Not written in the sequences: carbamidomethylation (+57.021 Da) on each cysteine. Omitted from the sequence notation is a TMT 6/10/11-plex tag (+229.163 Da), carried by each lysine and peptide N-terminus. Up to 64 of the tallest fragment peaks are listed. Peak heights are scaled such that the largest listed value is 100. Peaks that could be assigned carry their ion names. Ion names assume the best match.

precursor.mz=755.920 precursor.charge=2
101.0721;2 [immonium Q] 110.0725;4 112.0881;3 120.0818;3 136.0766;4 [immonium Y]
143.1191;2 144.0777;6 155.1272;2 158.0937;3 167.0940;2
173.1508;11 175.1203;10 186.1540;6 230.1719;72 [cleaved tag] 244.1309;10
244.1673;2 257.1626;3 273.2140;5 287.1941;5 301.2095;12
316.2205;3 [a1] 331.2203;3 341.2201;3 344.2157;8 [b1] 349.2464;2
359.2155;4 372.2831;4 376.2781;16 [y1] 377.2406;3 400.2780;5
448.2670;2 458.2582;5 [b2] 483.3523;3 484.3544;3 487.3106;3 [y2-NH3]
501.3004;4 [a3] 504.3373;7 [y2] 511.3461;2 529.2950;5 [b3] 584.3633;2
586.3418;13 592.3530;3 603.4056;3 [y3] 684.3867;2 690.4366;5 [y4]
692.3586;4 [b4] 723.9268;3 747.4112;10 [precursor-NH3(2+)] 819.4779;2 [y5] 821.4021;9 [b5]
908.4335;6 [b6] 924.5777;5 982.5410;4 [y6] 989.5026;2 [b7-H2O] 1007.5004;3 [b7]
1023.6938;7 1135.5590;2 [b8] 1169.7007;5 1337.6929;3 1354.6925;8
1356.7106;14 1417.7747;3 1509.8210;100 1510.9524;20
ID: NNAYESVQK (confidence 0.99)
Molecular formula: C60[13C]8H109N15[15N]2O21
Calculated mass: 1509.8193 Da
Explained intensity: 37%
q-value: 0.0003
Precursor neutral mass: 1509.825 Da
Stretches of unproven order: none

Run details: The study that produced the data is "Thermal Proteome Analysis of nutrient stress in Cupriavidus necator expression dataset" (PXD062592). Sample from Cupriavidus necator H16. Sample conditions: strain: H16; material: cells. Peptides were produced with trypsin as the protease. Instrument = Q Exactive. Peaks come from MaxQuant's processed lists, in which most multiply charged fragments are given as 1+.